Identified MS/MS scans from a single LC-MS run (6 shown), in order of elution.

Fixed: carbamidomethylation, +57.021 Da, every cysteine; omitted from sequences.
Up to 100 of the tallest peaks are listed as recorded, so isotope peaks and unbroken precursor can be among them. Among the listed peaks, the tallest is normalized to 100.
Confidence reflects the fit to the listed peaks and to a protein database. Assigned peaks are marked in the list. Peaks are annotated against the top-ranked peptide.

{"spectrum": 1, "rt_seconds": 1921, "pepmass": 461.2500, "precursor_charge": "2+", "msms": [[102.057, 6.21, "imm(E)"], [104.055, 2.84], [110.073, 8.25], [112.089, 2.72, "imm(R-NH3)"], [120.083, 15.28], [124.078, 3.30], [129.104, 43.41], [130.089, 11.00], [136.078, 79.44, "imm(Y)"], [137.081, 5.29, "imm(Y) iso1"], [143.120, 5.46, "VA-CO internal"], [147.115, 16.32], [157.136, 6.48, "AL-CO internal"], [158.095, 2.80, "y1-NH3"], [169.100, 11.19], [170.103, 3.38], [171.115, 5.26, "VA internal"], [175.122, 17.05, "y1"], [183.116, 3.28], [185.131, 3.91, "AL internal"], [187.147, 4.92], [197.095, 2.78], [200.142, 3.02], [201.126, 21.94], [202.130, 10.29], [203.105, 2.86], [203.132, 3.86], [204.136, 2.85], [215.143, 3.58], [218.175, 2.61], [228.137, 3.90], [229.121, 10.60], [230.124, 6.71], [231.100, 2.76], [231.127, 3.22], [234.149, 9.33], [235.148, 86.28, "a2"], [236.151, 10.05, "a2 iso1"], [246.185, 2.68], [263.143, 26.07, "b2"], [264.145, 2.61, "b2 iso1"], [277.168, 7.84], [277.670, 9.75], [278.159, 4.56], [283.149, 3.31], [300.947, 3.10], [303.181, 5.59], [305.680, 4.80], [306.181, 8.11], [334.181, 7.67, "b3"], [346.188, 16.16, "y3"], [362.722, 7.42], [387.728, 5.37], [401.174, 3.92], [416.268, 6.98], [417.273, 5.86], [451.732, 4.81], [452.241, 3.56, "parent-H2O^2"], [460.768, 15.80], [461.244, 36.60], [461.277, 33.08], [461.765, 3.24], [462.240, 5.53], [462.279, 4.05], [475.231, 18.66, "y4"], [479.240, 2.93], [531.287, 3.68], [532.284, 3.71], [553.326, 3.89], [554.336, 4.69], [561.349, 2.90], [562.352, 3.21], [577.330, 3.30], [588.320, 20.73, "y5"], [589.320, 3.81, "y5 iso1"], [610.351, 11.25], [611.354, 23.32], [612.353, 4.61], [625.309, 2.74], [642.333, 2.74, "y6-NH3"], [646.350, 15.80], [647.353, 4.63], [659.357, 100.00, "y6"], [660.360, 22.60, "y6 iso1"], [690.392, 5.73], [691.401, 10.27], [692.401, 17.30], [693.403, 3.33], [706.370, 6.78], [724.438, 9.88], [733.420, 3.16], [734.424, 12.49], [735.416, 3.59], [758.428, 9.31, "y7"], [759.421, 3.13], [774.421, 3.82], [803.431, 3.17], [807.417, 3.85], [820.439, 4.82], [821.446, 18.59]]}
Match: YVALEGNR
Certainty: almost certain
Monoisotopic mass: 920.4716 Da
Precursor error: +15.0 ppm
Matched intensity: 44%
Protein: ParB/Sulfiredoxin domain-containing protein (BTBSAS_110072, A0A2X0QEM9)
Protein positions: 74-81
Protein's organism: Brochothrix thermosphacta

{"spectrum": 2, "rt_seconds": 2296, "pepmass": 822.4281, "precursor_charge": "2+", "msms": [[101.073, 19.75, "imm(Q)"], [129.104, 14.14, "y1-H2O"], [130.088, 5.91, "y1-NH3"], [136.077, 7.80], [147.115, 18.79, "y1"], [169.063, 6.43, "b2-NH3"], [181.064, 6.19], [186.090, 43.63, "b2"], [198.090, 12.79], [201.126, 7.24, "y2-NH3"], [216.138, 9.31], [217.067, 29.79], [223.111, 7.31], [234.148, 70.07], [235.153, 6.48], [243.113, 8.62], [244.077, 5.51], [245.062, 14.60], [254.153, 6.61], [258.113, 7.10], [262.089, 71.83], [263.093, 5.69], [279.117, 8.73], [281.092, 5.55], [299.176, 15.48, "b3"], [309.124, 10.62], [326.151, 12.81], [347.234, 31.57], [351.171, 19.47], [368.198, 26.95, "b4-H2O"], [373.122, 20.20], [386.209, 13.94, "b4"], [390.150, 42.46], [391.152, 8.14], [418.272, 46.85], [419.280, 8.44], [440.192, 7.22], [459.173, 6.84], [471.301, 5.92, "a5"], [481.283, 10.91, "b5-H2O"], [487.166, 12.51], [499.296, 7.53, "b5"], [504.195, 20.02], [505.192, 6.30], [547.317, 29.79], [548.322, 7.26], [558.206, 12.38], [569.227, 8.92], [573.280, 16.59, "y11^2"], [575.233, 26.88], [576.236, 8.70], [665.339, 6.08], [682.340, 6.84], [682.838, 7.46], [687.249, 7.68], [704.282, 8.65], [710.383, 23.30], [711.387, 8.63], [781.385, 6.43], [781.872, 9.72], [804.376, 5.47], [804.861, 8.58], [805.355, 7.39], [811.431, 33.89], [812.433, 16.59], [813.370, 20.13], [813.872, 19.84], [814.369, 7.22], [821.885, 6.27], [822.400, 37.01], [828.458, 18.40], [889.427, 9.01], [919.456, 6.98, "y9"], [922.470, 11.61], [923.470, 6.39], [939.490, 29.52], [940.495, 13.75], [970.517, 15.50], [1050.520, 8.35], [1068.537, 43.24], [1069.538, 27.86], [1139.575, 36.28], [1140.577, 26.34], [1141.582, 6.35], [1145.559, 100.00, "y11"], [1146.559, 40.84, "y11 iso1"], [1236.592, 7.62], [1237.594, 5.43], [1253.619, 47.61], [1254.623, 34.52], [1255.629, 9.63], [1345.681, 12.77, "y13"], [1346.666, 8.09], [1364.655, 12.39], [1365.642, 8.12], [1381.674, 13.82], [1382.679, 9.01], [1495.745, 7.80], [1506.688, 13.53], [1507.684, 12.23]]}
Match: GQISLPESAQSEQAAK
Certainty: highly likely
Monoisotopic mass: 1642.8162 Da
Precursor error: +15.5 ppm
Matched intensity: 22%

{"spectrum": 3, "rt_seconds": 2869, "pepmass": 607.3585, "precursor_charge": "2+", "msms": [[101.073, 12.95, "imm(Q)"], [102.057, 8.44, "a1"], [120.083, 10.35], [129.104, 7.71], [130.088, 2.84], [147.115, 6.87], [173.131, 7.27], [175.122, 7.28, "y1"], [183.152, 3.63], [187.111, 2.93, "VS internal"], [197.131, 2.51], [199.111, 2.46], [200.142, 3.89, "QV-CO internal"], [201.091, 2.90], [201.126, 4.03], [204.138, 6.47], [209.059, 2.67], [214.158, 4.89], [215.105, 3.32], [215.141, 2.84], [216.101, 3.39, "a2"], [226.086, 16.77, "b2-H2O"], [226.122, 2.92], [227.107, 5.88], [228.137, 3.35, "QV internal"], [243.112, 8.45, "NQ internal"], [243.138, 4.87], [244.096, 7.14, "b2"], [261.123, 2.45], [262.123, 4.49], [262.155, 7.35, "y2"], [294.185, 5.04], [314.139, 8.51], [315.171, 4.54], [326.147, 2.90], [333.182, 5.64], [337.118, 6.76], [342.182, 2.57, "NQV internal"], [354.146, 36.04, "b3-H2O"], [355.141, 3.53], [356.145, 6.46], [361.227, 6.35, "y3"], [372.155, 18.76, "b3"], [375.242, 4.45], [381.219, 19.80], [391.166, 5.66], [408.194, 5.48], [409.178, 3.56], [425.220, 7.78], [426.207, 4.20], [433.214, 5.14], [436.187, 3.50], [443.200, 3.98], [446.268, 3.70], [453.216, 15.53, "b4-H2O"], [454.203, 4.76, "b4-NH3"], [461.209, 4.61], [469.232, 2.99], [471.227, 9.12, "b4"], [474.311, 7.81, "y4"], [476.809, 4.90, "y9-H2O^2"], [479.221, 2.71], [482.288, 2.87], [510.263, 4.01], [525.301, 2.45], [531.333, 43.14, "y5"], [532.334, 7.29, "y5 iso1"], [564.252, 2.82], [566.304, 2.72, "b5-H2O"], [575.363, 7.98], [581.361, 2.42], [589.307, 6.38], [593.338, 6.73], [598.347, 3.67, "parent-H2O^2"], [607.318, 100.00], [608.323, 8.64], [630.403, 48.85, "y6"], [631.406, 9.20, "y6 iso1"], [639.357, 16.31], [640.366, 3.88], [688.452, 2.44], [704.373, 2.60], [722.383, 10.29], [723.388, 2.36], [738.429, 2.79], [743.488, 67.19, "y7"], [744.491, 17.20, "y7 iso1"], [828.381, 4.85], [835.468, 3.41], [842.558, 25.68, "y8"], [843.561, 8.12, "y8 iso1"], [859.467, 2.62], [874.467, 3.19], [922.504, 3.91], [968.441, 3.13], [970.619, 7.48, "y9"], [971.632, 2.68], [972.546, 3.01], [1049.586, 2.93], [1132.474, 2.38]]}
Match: ENQVIVGLVSR
Certainty: almost certain
Monoisotopic mass: 1212.6826 Da
Precursor error: +16.3 ppm
Matched intensity: 50%
Protein: CBS domain-containing protein (BTBSAS_10193, A0A1D2KCF5)
Protein positions: 289-299
Protein's organism: Brochothrix thermosphacta
Likely interfering peptide: MSHISTGGGASLEFIEGK, 3+, precursor 607.64. Ions: y1 at 147.115, y2 at 204.138, y3 at 333.182, b3 at 356.145, y4 at 446.268, b4 at 469.232, y5 at 593.338, y6 at 722.383, b9 at 828.381, y7 at 835.468, y8 at 922.504

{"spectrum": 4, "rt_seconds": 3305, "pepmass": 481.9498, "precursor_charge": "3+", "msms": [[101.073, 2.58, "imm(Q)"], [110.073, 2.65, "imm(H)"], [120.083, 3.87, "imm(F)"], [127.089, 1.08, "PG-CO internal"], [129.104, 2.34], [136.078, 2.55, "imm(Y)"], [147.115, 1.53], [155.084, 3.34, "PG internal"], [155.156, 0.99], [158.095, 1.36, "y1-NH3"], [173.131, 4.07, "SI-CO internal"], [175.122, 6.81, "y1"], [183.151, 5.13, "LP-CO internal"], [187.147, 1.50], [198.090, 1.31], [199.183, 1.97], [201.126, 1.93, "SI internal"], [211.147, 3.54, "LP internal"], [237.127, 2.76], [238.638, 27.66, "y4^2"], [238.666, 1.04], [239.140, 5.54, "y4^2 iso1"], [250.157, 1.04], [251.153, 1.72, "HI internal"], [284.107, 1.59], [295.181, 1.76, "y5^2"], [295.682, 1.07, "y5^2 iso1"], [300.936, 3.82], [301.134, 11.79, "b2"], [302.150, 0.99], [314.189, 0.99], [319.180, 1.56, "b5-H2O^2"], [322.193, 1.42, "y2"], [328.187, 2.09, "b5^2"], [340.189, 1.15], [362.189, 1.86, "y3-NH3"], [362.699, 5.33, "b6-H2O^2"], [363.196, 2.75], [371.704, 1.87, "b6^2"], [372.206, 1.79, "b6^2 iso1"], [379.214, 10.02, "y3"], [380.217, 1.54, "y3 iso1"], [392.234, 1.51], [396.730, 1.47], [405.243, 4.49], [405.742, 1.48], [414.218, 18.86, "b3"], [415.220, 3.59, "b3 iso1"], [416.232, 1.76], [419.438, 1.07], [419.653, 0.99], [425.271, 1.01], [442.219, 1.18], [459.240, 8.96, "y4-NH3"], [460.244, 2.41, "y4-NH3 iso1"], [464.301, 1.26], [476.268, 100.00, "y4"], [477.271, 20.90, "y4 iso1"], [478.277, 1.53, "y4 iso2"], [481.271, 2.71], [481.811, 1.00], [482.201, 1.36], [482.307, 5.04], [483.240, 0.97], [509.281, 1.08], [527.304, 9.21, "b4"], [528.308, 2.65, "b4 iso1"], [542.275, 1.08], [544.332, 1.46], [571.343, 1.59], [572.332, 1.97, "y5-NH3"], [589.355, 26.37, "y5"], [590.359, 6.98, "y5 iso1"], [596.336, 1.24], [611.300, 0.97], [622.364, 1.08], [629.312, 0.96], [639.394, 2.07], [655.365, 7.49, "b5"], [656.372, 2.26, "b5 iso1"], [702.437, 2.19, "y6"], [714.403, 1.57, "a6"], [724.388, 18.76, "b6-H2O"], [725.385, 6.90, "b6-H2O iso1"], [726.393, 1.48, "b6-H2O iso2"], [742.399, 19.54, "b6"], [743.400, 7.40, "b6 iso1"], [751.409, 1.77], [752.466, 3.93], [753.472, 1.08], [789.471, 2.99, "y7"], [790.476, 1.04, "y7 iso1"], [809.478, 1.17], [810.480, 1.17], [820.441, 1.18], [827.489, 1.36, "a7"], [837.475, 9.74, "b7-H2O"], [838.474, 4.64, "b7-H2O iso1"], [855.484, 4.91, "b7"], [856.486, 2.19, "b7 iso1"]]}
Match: YHIIQSILPGFR
Certainty: almost certain
Monoisotopic mass: 1442.8034 Da
Precursor error: +16.7 ppm
Matched intensity: 85%
Protein: Putative transcriptional regulator (TetR/AcrR family) (BTBSAS_140046, A0A1D2L5Z2)
Protein positions: 256-267
Protein's organism: Brochothrix thermosphacta

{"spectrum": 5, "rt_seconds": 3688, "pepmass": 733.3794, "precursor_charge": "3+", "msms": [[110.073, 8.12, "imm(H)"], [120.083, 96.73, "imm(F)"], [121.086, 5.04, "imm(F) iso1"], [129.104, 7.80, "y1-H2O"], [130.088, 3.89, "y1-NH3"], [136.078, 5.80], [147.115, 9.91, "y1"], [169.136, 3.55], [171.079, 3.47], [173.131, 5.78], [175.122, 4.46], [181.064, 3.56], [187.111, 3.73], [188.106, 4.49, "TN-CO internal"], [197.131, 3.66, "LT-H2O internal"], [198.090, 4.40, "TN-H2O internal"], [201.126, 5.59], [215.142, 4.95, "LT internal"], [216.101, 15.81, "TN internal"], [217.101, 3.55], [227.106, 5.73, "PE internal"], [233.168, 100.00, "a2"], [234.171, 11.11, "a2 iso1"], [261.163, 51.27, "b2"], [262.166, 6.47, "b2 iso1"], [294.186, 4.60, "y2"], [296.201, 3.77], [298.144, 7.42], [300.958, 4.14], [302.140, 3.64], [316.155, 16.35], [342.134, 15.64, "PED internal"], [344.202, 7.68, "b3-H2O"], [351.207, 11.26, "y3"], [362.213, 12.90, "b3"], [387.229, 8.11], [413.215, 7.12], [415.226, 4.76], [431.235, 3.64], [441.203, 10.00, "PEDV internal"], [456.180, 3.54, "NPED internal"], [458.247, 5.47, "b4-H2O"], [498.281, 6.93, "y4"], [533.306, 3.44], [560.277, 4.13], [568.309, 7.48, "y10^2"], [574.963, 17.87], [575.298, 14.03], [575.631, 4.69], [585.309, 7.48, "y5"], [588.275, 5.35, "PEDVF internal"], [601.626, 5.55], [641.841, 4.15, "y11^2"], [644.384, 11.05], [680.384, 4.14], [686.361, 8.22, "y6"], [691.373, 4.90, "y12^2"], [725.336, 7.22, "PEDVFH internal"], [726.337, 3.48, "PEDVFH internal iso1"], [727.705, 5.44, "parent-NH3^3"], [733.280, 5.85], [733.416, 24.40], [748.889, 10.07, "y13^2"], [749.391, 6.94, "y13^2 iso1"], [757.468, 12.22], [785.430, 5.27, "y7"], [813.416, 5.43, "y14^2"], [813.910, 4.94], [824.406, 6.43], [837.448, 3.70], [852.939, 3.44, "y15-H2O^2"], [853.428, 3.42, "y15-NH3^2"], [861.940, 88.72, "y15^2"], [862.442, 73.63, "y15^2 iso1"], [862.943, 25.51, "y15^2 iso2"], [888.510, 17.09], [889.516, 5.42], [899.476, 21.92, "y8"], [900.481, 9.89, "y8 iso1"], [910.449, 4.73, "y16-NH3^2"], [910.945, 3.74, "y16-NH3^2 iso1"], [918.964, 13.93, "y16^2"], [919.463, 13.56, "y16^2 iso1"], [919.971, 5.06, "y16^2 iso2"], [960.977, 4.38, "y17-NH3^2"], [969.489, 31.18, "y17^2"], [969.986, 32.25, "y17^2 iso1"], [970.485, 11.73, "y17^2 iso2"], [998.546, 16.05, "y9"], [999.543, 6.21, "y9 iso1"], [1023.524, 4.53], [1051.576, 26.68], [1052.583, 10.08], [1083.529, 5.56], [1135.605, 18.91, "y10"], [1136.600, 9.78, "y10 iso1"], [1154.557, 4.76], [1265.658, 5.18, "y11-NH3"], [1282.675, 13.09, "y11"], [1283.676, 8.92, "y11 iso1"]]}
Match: FLTNPEDVFHVNVTSFGFK
Certainty: almost certain
Monoisotopic mass: 2197.0844 Da
Precursor error: +14.5 ppm
Matched intensity: 76%
Likely interfering peptide: LSDVYMINELLR, 2+, precursor 733.40. Ions: y1 at 175.122, b2 at 201.126, b3 at 316.155, b4 at 415.226, y5 at 644.384, y6 at 757.468, y7 at 888.510, y8 at 1051.576

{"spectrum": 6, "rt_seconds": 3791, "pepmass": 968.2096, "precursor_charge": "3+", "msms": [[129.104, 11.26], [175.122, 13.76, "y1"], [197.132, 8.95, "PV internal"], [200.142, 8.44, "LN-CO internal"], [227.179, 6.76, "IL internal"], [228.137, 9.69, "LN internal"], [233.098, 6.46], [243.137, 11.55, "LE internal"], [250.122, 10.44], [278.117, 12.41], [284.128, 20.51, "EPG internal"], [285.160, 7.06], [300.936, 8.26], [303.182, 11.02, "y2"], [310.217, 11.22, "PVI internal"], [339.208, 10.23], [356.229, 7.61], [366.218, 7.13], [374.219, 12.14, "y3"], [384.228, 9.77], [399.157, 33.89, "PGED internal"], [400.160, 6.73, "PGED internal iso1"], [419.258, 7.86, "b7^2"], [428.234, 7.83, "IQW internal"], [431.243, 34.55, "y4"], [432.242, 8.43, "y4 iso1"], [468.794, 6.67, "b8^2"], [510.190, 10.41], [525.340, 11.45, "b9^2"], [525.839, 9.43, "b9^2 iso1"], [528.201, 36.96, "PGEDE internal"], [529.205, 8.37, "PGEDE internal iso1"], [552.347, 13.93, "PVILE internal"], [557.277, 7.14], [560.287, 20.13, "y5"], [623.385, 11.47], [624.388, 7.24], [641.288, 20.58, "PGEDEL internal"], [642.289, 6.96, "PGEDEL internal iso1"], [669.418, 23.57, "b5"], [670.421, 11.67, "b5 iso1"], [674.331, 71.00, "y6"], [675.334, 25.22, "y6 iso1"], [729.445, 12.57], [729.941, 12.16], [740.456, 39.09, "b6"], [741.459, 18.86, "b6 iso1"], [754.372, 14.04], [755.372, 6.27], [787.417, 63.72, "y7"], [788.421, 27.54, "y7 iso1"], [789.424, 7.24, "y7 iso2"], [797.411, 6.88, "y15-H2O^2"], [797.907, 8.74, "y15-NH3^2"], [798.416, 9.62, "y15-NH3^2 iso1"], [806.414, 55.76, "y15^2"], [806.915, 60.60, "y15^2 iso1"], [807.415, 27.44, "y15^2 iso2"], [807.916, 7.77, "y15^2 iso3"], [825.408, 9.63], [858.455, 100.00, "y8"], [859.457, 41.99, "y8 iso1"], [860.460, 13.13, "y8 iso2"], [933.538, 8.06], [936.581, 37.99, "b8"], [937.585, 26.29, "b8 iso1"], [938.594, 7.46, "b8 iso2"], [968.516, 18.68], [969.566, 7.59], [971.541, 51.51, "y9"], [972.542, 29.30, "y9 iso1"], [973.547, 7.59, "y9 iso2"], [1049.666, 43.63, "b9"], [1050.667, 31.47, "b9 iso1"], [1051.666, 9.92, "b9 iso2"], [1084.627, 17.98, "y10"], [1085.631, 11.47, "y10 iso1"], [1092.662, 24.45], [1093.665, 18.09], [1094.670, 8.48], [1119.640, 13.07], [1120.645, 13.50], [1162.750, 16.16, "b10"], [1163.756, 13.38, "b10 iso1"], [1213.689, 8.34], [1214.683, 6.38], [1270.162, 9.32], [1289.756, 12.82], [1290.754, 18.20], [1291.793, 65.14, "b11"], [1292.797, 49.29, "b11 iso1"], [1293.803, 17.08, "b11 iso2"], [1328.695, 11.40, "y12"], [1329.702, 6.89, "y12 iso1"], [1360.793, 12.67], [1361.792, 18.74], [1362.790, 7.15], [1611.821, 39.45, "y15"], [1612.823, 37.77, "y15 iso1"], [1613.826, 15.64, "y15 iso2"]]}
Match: KIQWIAPVILEPGEDELLALNEGAQR
Certainty: almost certain
Monoisotopic mass: 2901.5600 Da
Precursor error: +16.2 ppm
Matched intensity: 80%
Protein: Probable butyrate kinase (buk, A0A1D2L7A5)
Protein positions: 319-344
Protein's organism: Brochothrix thermosphacta
Likely interfering peptide: TMATGIAGLSVTVDSLSAIK, 2+, precursor 968.04. Ions: b2 at 233.098, y9 at 933.538, y11 at 1119.640, y13 at 1289.756, y14 at 1360.793

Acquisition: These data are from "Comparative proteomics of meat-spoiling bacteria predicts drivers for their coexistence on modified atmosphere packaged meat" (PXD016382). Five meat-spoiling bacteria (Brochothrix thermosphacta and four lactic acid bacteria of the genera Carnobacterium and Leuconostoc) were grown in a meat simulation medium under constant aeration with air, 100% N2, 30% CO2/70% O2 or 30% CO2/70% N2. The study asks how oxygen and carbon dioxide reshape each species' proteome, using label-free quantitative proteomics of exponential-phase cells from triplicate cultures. Sample details: material: bacterial cells; medium: meat simulation medium; time: exponential growth phase. The proteins underwent trypsin digestion. The peptide ions were fragmented by HCD; the mass spectrometer was Q Exactive HF-X.